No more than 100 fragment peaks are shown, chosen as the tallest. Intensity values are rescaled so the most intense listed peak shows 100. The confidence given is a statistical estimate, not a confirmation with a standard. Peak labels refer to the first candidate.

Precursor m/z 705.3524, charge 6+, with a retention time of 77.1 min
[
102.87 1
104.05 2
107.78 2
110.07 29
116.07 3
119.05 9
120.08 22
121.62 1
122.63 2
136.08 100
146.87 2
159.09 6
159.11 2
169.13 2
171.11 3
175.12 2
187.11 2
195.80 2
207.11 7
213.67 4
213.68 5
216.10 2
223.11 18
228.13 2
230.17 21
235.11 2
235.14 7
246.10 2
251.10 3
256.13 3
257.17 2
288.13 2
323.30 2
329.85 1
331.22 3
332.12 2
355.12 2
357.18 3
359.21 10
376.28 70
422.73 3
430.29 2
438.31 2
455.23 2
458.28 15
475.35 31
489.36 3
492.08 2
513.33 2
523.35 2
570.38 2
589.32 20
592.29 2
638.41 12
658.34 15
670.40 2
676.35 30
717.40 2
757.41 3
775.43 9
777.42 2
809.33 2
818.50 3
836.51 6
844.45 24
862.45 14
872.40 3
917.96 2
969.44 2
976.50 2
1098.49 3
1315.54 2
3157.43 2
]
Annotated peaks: 104.05 -> Imm-M | 110.07 -> Imm-H | 120.08 -> Imm-F | 136.08 -> Imm-Y | 159.09 -> Imm-W | 159.11 -> int(SV-CO) | 187.11 -> int(SV) | 207.11 -> int(YA-CO) | 216.10 -> int(TN) | 223.11 -> int(SY-CO) | 228.13 -> int(NL) | 230.17 -> tag ion | 235.11 -> int(YA) | 251.10 -> int(SY) | 331.22 -> a(1) | 355.12 -> int(HGC[Carbamidomethyl]) | 357.18 -> int(NLE) | 359.21 -> b(1) | 376.28 -> y(1) | 430.29 -> a(2) | 455.23 -> int(PPPY) | 458.28 -> b(2) | 475.35 -> y(2) | 589.32 -> b(3) | 592.29 -> int(PPPYH) | 638.41 -> y(3) | 658.34 -> b(4)-H2O | 676.35 -> b(4) | 757.41 -> b(5)-H2O | 775.43 -> b(5) | 818.50 -> y(5)-H2O | 836.51 -> y(5) | 844.45 -> b(6)-H2O | 862.45 -> b(6)
Possible sequences:
  [TMT6plex]-EVMSVSYASTNLEWLHGC[Carbamidomethyl]PPPYHTFEEPTYVK[TMT6plex] (90%)
PTMs: a TMT 6/10/11-plex tag on the N-terminus, carbamidomethylation on C18 and a TMT 6/10/11-plex tag on K32 | Calculated monoisotopic mass: 4226.0535 Da | Precursor neutral mass: 4226.071 Da

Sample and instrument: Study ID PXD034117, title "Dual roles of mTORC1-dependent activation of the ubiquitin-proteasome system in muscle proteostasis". The material is from Mus musculus. Proteins were cut into peptides with trypsin. Analysis was carried out on Q Exactive HF.